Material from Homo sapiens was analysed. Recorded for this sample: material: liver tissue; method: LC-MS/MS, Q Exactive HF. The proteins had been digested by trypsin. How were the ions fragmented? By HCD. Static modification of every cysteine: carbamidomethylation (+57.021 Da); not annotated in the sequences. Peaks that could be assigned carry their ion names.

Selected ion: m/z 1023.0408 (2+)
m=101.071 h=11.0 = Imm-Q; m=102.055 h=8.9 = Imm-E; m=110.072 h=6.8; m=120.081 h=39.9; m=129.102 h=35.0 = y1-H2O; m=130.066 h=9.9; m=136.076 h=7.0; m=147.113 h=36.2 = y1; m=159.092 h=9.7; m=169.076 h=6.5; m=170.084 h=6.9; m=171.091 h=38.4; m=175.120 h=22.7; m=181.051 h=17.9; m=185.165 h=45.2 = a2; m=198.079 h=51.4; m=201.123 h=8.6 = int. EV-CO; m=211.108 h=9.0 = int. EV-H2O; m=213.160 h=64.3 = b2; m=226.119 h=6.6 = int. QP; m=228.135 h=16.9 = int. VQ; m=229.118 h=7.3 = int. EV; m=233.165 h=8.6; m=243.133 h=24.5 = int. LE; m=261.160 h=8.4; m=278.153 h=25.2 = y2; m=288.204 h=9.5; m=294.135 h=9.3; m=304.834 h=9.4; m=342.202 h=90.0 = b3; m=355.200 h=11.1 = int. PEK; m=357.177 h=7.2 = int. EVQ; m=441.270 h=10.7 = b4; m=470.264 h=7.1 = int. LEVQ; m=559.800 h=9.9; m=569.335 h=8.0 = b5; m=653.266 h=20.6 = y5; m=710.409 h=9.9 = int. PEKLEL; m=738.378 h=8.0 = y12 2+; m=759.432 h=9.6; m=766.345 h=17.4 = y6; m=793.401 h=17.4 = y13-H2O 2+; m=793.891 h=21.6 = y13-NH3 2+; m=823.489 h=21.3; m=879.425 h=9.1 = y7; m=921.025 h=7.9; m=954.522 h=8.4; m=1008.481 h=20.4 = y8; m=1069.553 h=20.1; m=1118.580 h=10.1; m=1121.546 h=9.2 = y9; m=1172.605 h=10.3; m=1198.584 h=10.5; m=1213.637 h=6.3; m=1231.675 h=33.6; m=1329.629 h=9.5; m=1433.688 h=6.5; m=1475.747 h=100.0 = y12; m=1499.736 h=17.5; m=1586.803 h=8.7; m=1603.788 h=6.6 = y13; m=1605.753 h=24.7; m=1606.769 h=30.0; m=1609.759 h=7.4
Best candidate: VLEVQPEKLELIMDEMK selected as M+1 [0.90]
PTMs: none
Calculated mass: 2043.0632 Da
Intensity explained: 57%
Protein match: Pumilio homolog 3 (PUM3, Q15397)
Neutral mass: 2044.067 Da (M+1 peak)
Stretches of unproven order: V1-L2, P6-K8, M13-E15